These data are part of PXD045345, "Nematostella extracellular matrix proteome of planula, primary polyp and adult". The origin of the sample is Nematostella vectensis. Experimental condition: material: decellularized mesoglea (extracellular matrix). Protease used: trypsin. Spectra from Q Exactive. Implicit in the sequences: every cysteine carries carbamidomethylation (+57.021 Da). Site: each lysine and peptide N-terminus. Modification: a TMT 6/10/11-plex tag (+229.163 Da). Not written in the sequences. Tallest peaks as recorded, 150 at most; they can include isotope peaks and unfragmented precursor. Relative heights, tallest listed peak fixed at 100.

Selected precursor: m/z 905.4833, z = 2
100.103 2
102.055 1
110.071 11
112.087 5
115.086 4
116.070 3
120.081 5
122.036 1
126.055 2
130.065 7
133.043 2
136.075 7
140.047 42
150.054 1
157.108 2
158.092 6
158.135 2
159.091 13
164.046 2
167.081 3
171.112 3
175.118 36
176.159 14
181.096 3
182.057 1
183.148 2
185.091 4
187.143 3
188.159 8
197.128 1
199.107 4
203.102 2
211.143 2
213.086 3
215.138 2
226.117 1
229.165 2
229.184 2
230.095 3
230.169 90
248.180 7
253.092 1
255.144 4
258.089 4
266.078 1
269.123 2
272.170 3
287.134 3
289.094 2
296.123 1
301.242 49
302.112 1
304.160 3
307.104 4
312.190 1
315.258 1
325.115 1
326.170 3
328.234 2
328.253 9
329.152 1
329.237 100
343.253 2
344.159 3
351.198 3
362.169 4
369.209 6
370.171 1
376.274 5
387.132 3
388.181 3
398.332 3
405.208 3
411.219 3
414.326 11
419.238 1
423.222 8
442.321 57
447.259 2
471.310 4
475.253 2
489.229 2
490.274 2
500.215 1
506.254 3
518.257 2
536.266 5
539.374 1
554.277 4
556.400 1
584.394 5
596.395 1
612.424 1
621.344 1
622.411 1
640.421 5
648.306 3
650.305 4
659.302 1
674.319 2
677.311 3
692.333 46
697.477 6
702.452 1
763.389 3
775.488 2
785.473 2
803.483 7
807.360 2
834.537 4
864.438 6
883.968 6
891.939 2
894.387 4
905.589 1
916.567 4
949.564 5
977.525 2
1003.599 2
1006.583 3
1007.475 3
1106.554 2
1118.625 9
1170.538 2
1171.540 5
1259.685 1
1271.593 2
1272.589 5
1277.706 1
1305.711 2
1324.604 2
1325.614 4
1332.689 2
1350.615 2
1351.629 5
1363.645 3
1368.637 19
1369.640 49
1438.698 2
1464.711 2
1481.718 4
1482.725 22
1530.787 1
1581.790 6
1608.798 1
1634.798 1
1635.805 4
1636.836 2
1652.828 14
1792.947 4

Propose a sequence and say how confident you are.
VLPTYLSDWTTER
ID confidence: 99%

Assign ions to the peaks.
102.055: imm. E, 112.087: imm. R-17, 136.075: imm. Y, 157.108: y1-18, 158.092: y1-17, 159.091: imm. W, 171.112: int(PT-28), 175.118: y1, 181.096: int(PT-18), 183.148: int(LP-28), 185.091: int(TT-18), 199.107: int(PT), 203.102: int(TT), 211.143: int(LP), 230.169: cleaved tag, 287.134: y2-17, 301.242: a1, 302.112: int(DW), 304.160: y2, 312.190: int(LPT), 329.237: b1, 344.159: int(PTY-18), 362.169: int(PTY), 388.181: y3-17, 405.208: y3, 414.326: a2, 442.321: b2, 475.253: int(LPTY), 489.229: y4-17, 506.254: y4, 539.374: b3, 612.424: a4, 622.411: b4-18, 640.421: b4, 674.319: y5-18, 677.311: int(PTYLSD), 692.333: y5, 775.488: a5, 785.473: b5-18, 803.483: b5, 807.360: y6, 894.387: y7, 916.567: b6, 1003.599: b7, 1007.475: y8, 1118.625: b8, 1170.538: y9, 1271.593: y10, 1350.615: y11-18, 1368.637: y11, 1481.718: y12

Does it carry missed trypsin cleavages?
None.

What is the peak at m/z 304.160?
That's y2 at m/z 304.160, in other words the last 2 residues (ER), charge 1+.

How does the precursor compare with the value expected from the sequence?
Theoretical m/z 905.4829; mass error +0.5 ppm.

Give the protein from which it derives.
Apoptosis-inducing factor 1, mitochondrial (NEMVEDRAFT_v1g79630, A7RFR9), residues 234 to 246.